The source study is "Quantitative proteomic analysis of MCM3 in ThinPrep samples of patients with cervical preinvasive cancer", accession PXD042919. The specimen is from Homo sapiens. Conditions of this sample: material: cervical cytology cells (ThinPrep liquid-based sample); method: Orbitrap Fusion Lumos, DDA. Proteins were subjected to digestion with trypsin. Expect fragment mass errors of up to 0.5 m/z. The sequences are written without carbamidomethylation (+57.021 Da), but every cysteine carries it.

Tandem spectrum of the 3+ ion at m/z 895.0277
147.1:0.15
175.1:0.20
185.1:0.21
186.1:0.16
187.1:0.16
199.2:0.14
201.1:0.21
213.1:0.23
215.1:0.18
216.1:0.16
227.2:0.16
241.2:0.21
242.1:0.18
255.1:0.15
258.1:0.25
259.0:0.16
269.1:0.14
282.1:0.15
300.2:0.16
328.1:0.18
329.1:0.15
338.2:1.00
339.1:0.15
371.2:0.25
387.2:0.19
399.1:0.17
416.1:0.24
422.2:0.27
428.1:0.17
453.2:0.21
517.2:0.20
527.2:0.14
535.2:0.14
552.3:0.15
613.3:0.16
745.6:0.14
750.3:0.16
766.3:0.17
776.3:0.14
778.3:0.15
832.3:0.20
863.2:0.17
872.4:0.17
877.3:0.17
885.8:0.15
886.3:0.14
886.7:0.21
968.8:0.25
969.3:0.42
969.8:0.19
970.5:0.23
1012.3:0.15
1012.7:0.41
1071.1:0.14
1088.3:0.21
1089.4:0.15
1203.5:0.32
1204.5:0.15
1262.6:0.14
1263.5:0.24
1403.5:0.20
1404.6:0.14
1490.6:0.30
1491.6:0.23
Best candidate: ASQEEDSPDSFSSLDSEMCKDYR (99%)
Formula: C108H163N29O47S2
Share of listed intensity explained: 42%
Backbone bonds with an ion: 12 of 22
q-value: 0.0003
Source protein: Serine protease inhibitor Kazal-type 5 (SPINK5, Q9NQ38)
Location: 975-997
Species: Homo sapiens
Observed mass: 2682.061 Da
Stretches of unproven order: A1-E4, E5-D6, P8-F11, S13-L14, S16-E17, C19-K20
Marked peaks: 175.1 -> y1, 227.2 -> y3(2+), 269.1 -> b3-H2O, 338.2 -> y2, 371.2 -> y5(2+), 399.1 -> b4-NH3, 416.1 -> b4, 453.2 -> y3, 517.2 -> a5, 527.2 -> b5-H2O, 872.4 -> y6, 969.3 -> y16(2+), 1012.7 -> y17(2+), 1088.3 -> y8, 1089.4 -> y8 iso1, 1203.5 -> y9, 1204.5 -> y9 iso1, 1403.5 -> y11, 1404.6 -> y11 iso1, 1490.6 -> y12, 1491.6 -> y12 iso1